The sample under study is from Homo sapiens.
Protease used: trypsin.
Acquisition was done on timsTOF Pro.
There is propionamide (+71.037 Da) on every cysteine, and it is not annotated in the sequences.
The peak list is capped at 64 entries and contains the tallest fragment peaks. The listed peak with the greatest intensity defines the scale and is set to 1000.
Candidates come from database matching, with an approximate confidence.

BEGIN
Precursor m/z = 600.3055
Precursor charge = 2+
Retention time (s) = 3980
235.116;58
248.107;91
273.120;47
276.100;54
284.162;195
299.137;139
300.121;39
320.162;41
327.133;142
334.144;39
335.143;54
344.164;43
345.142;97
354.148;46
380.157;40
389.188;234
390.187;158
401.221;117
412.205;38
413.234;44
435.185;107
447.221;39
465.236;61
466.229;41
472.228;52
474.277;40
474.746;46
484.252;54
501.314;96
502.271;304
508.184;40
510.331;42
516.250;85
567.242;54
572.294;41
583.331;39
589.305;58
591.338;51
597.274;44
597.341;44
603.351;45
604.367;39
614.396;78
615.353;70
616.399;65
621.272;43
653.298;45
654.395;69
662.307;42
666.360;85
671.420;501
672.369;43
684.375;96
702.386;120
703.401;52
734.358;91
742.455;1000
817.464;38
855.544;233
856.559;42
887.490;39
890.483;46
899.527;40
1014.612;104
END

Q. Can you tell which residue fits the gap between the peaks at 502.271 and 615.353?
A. That is a gap of 113.082, so it matches leucine or isoleucine (L/I) (residue mass 113.084).

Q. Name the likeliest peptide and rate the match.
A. TCLLISYTTN
Assignment confidence: 98%

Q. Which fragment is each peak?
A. a2 (248.107), b2 (276.100), b3 (389.188), a4 (474.277), b4-18 (484.252), b4 (502.271), y5-18 (567.242), b5-18 (597.341), b5 (615.353), b6-18 (684.375), b6 (702.386)

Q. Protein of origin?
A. Cell division control protein 42 homolog (CDC42, P60953), residues 17 to 26; the same sequence is also encoded elsewhere (other genes: 3).

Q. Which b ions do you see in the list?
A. b2, b3, b4, b5 and b6.

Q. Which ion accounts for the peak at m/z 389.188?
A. mz=389.188; ion=b3; description=the first 3 residues (TCL), charge 1+